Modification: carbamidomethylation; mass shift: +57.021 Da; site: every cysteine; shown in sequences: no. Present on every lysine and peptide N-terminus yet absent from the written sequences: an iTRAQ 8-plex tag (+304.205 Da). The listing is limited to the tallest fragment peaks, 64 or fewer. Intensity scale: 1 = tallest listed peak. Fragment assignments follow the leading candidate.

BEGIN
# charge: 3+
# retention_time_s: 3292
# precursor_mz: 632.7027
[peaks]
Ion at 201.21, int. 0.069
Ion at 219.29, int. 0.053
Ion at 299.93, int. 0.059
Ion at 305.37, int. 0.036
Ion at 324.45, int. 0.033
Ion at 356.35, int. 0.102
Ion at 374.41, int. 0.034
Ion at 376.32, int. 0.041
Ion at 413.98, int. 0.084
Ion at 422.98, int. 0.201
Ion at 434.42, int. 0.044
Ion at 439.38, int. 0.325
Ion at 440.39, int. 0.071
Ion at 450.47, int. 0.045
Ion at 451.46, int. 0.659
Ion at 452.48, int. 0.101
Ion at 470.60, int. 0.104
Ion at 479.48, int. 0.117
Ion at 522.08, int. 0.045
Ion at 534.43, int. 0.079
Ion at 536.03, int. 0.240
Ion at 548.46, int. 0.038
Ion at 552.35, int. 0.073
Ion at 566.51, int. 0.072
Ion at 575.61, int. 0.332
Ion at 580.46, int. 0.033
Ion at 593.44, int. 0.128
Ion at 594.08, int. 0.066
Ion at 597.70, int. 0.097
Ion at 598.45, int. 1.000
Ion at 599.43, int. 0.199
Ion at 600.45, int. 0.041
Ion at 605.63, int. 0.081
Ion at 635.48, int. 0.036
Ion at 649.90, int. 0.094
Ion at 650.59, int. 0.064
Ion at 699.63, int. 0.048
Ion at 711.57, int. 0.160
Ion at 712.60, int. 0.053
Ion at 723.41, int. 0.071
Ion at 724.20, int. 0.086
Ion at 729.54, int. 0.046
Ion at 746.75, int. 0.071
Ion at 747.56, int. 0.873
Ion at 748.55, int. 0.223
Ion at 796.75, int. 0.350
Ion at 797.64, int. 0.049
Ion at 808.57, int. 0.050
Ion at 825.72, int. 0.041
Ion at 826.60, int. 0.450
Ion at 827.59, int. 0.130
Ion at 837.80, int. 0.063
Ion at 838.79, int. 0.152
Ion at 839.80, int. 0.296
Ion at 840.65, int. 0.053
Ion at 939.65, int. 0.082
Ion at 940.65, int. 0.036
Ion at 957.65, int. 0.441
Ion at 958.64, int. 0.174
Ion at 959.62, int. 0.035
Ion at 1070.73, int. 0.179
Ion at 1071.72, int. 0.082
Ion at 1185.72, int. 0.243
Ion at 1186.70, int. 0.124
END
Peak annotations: 299.93: y2^2+ | 356.35: y3^2+ | 413.98: y4^2+ or b5-18^2+ | 422.98: b5^2+ | 451.46: y1 | 452.48: y1 M+1 | 470.60: y5^2+ or b6-18^2+ | 479.48: b6^2+ | 536.03: b7^2+ | 566.51: y7-18^2+ | 575.61: y7^2+ | 580.46: y2-18 | 593.44: b8^2+ | 598.45: y2 | 599.43: y2 M+1 | 649.90: b9^2+ | 711.57: y3 | 712.60: y3 M+1 | 729.54: b4-18 | 747.56: b4 | 748.55: b4 M+1 | 808.57: y4-18 | 826.60: y4 | 827.59: y4 M+1 | 939.65: y5 | 940.65: y5 M+1 | 957.65: b6 | 958.64: b6 M+1 | 1070.73: b7 | 1071.72: b7 M+1 | 1185.72: b8 | 1186.70: b8 M+1
Call: EAELPLIDLM(+15.99)K
Match probability: 99%
Not ruled out: none
Modified residues: oxidation on M10; Elemental formula: C71[13C]14H146N18[15N]2O25S; Calculated mass: 1895.0899 Da; Mass error: -1.9 ppm; Explained intensity: 72%; Cleavages seen: 7 of 10; From protein: E1A-binding protein p400 (Ep400, A0A0G2JU09); Position in protein: 977-987; Precursor neutral mass: 1895.086 Da; Residues the ladder does not order: E1-L4

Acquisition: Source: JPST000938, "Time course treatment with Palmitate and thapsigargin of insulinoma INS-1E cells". Sample source (organism): Rattus rattus. Conditions of this sample: material: INS-1E insulinoma cells; strain: INS-1E. The proteins had been digested by trypsin. The measurements used LTQ Orbitrap Velos as the mass spectrometer and CID for fragmentation. The fragment scans are low resolution (about ±0.5 m/z).